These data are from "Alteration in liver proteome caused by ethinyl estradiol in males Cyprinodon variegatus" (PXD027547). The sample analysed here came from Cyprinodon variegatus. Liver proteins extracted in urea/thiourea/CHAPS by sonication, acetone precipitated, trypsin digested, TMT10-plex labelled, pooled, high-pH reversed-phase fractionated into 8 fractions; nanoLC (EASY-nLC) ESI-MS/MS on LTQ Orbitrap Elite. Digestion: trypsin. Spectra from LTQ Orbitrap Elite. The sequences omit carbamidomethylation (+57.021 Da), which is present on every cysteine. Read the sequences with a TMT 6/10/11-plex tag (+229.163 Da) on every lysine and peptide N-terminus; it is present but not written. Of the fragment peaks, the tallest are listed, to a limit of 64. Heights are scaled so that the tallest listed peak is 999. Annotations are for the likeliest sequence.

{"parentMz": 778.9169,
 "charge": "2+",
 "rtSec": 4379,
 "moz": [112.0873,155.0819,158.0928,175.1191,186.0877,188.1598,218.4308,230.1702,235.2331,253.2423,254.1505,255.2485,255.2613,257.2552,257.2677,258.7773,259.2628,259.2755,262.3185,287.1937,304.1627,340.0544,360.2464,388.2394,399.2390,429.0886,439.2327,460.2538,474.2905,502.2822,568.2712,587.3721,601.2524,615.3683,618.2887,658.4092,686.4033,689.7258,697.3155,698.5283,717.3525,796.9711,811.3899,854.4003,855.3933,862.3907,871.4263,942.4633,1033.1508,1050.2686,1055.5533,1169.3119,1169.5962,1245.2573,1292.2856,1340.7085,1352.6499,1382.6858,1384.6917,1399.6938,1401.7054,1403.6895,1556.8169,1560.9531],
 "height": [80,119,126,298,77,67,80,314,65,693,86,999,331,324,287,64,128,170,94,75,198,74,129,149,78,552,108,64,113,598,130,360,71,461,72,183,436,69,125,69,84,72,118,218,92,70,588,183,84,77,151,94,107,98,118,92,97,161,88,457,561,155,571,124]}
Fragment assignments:
- 112.0873: imm R-NH3
- 158.0928: y(1)-NH3
- 175.1191: y(1)
- 230.1702: whole tag
- 254.1505: int. PGV
- 287.1937: b(1)
- 304.1627: y(2)
- 360.2464: a(2)
- 388.2394: b(2)
- 439.2327: int. PGVGQ
- 474.2905: a(3)
- 502.2822: b(3)
- 568.2712: int. PGVGQE
- 587.3721: a(4)
- 601.2524: y(5)-NH3
- 615.3683: b(4)
- 618.2887: y(5)
- 658.4092: a(5)
- 686.4033: b(5)
- 717.3525: y(6)
- 854.4003: y(8)-NH3
- 871.4263: y(8)
- 942.4633: y(9)
- 1055.5533: y(10)
- 1169.5962: y(11)
- 1556.8169: parent
Plausible peptides: {"GTNLAPGVGQEER": "99%"}
Chemical formula: C62[13C]4H110N19[15N]O23
Explained intensity: 45%
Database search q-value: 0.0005
Measured neutral mass: 1555.819 Da
Order taken from the database: P6-G7, G9-E11